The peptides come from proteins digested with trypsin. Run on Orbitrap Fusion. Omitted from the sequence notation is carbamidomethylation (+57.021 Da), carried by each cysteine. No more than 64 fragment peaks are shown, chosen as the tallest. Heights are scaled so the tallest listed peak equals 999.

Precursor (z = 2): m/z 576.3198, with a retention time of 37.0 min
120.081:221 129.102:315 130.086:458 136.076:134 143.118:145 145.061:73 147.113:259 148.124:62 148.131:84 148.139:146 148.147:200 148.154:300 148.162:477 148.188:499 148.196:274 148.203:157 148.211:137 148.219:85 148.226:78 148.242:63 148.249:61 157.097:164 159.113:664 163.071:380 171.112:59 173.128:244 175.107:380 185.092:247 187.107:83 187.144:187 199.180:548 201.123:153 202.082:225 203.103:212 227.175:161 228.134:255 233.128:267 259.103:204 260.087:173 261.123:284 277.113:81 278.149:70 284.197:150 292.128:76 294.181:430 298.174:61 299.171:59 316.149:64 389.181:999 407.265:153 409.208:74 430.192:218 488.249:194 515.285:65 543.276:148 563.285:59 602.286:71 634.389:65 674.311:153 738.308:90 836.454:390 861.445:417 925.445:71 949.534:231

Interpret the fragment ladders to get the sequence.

Given a precursor m/z of 576.3198 and a charge of 2+, the neutral mass equals 1150.625 Da.

y ladder from the C-terminus, baseline water + proton = 19.018:
y1 147.113: +128.095 = K
y2 294.181: +147.068 = F
y3 407.265: +113.084 = L/I
y5 634.389: +227.124 = possibly A + R, or L/I + N, or Q + V
y7 836.454: +202.065 = possibly A + M, or D + S
y8 949.534: +113.080 = L/I
Beyond the last y ion, up to the whole peptide (MH+): 202.10 = a gap consistent with T + T

Result: [gap 202.10]L[gap 202.065][gap 227.124]LFK, incomplete where a mass is shown. Each L may be isoleucine.

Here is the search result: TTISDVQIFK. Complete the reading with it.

TT accounts for the 202.10 gap (calc. 202.095).
SD accounts for the 202.065 gap (calc. 202.059).
VQ accounts for the 227.124 gap (calc. 227.127).
Calculated mass 1150.623 Da; observed 1150.625 Da.

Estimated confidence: 0.99
Marked peaks:
- 130.086: y1-NH3
- 294.181: y2
- 836.454: y7
- 175.107: a2
- 129.102: y1-H2O
- 147.113: y1
- 185.092: b2-H2O
- 949.534: y8
- 120.081: imm. F
- 430.192: int. SDVQ
- 203.103: b2
- 407.265: y3
- 634.389: y5
- 316.149: int. ISD
- 298.174: b3-H2O